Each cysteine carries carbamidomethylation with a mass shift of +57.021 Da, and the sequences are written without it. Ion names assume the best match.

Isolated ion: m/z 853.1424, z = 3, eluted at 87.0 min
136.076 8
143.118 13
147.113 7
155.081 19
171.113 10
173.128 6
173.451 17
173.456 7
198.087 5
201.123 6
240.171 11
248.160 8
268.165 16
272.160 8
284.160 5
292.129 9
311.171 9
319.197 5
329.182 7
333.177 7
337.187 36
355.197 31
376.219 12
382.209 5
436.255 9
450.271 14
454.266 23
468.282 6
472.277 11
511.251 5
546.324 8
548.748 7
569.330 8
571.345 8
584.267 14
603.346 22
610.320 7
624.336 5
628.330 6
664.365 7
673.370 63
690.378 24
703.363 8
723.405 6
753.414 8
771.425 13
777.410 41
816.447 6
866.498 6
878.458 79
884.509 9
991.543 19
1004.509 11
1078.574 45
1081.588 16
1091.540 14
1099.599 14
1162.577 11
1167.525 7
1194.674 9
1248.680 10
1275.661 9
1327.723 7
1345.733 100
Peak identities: y1 = 147.11 | y2 = 248.16 | y3 = 319.20 | y4 = 376.22 | y6 = 546.32 | y7 = 603.35 | y8 = 690.38 | y9 = 777.41 | y10 = 878.46 | y11 = 991.54 | y12 = 1078.57 | y14 = 1248.68 | y15 = 1345.73 | y15++ = 673.37 | b2 = 171.11 | b3 = 272.16 | b5 = 472.28 | b6 = 571.35 | b8 = 771.43 | b9 = 884.51 | b11 = 1099.60 | y15-H2O = 1327.72 | y15-H2O++ = 664.37 | b4-H2O = 355.20 | b5-H2O = 454.27 | b8-H2O = 753.41 | b9-H2O = 866.50 | b11-H2O = 1081.59 | b12-H2O = 1194.67 | a2 = 143.12 | internal-PG = 155.08 | internal-TV-CO = 173.13 | internal-TV = 201.12 | internal-IPG = 268.17 | internal-LNT-H2O = 311.17 | internal-LNT = 329.18 | internal-PGISI = 468.28 | internal-PGISIT = 569.33
Peptide matches:
* GITTVVEALNTIPGISITSSGGLGATK [99%]
Chemical formula: C111H193N29O39
Calculated mass: 2556.4010 Da
Intensity explained: 74%
Bonds covered: 20 of 26
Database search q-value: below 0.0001
Protein: Outer membrane receptor (SMUL_2085, A0AA86AM44)
Residues: 105-131

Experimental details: Organisms in this study: Sulfurospirillum multivorans and Sulfurospirillum cavolei NBRC 109482. The sample was digested using trypsin. Instrument = Orbitrap Fusion; fragmentation = HCD.